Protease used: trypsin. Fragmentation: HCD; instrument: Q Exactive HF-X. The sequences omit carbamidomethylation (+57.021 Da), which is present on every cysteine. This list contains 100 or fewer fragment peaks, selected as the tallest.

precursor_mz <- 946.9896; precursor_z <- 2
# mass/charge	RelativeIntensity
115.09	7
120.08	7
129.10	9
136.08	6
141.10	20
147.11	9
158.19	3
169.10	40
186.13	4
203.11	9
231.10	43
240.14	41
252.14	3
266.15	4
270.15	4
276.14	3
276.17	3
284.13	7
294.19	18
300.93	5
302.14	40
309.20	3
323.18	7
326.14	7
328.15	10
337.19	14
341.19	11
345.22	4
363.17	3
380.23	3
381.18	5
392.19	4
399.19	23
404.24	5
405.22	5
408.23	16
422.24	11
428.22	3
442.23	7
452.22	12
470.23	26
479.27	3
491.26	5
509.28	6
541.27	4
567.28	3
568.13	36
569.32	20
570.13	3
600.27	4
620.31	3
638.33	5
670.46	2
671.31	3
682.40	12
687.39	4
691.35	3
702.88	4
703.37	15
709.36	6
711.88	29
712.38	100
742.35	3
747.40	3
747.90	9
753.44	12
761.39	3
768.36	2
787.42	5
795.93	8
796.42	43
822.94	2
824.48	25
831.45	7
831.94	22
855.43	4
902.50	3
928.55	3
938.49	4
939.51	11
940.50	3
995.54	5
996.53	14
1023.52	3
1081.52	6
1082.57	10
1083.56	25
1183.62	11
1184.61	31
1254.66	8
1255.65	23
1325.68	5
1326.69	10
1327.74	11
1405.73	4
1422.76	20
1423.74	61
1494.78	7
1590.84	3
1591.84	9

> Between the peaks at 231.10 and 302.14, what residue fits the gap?
A gap of 71.04 fits alanine (A), residue mass 71.04.

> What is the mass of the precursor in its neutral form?
The expression (m/z − 1.00728) × 2 evaluates to 1891.965 Da.

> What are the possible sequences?
TEAPAPAATSGN[Deamidated]AALFQFK
Posterior probability: 0.99

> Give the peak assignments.
imm F (120.08) | y(1)-H2O (129.10) | AP-CO internal (141.10) | y(1) (147.11) | AP internal (169.10) | a(2) (203.11) | b(2) (231.10) | APA internal (240.14) | PAP internal (266.15) | FQ internal (276.14) | y(2)-H2O (276.17) | b(3)-H2O (284.13) | y(2) (294.19) | b(3) (302.14) | APAP internal (337.19) | PAAT internal (341.19) | b(4)-H2O (381.18) | b(4) (399.19) | y(3)-H2O (404.24) | y(3)-NH3 (405.22) | PAPAA internal (408.23) | y(3) (422.24) | PAATS internal (428.22) | a(5) (442.23) | b(5)-H2O (452.22) | b(5) (470.23) | PAPAAT internal (509.28) | b(6) (567.28) | y(4) (569.32) | b(7)-H2O (620.31) | b(7) (638.33) | y(5) (682.40) | b(8)-H2O (691.35) | y(14)-H2O++ (703.37) | b(8) (709.36) | y(14)++ (712.38) | y(15)++ (747.90) | y(6) (753.44) | y(16)-H2O++ (787.42) | y(16)++ (796.42) | y(17)-H2O++ (822.94) | y(7) (824.48) | y(17)++ (831.94) | y(8) (939.51) | y(9) (996.53) | y(10) (1083.56) | y(11) (1184.61) | y(12) (1255.65) | y(13) (1326.69) | y(14)-H2O (1405.73) | y(14) (1423.74) | y(15) (1494.78) | y(16) (1591.84)

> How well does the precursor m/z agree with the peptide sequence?
The calculated m/z is 946.9731, so the error is +17.5 ppm.

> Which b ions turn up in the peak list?
b2, b3, b4, b5, b6, b7 and b8.